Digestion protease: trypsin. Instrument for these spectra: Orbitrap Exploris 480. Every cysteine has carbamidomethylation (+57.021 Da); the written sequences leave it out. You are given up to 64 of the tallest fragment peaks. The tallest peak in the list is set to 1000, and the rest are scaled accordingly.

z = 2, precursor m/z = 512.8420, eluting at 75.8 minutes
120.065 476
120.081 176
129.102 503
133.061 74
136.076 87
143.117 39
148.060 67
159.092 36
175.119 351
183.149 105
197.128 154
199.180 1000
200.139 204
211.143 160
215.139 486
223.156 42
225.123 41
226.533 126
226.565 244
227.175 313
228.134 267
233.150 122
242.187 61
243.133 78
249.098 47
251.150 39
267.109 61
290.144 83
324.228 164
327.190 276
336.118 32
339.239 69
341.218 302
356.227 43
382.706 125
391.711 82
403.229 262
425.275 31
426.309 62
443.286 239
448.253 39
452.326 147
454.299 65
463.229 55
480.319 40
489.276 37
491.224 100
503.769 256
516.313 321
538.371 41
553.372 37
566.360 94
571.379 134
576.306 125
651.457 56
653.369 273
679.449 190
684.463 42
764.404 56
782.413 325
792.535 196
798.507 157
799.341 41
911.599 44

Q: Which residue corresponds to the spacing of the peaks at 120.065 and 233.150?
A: Gap of 113.085 observed, consistent with residue mass 113.084 for leucine or isoleucine (L/I).

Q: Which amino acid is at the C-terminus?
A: Threonine, symbol T.

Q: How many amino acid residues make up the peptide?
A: Number of residues: 9.

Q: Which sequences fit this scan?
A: {"LLNIKPILT": 0.99}

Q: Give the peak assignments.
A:
120.07 → y1
199.18 → a2
215.14 → y2-H2O
227.18 → b2
233.15 → y2
324.23 → internal PIL
339.24 → internal IKP
341.22 → b3
356.23 → internal NIK
425.28 → y4-H2O
426.31 → a4
443.29 → y4
454.30 → b4
553.37 → y5-H2O
571.38 → y5
651.46 → a6
679.45 → b6
684.46 → y6
792.54 → b7
798.51 → y7
911.60 → y8

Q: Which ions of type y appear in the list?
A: y1, y2, y4, y5, y6, y7 and y8.

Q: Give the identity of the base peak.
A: You are looking at a2 at m/z 199.180, which corresponds to the first 2 residues (LL), charge 1+, minus CO.

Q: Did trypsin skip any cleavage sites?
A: Count: 0.

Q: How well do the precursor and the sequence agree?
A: The deviation from the calculated m/z of 512.8419 is +0.2 ppm.